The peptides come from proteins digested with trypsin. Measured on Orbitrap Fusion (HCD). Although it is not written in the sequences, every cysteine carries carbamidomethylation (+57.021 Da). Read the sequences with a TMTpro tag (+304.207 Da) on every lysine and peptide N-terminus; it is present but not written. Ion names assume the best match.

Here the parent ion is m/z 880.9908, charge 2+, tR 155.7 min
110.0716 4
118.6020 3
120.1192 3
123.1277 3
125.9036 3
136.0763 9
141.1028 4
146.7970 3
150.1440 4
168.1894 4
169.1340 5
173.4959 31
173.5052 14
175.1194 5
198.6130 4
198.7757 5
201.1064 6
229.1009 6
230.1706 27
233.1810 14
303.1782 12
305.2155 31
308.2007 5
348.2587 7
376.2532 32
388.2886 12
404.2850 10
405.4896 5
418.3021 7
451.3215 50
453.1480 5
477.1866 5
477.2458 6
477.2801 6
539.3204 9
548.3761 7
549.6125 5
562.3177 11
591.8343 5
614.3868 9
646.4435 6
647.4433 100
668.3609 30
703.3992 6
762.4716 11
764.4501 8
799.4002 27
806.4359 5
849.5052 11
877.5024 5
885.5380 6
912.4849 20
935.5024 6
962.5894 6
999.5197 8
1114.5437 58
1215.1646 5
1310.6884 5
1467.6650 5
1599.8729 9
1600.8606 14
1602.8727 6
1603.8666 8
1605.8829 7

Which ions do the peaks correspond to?
immonium Y = 136.0763, intact tag = 305.2155, a(1) = 348.2587, b(1) = 376.2532, y(1) = 451.3215, b(2) = 539.3204, y(3) = 647.4433, b(3) = 668.3609, y(4) = 762.4716, b(4) = 799.4002, y(5) = 849.5052, b(5) = 912.4849, y(6) = 962.5894, b(6) = 999.5197, b(7) = 1114.5437

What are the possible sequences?
1. AYEMLSDPVK (firm, 99%)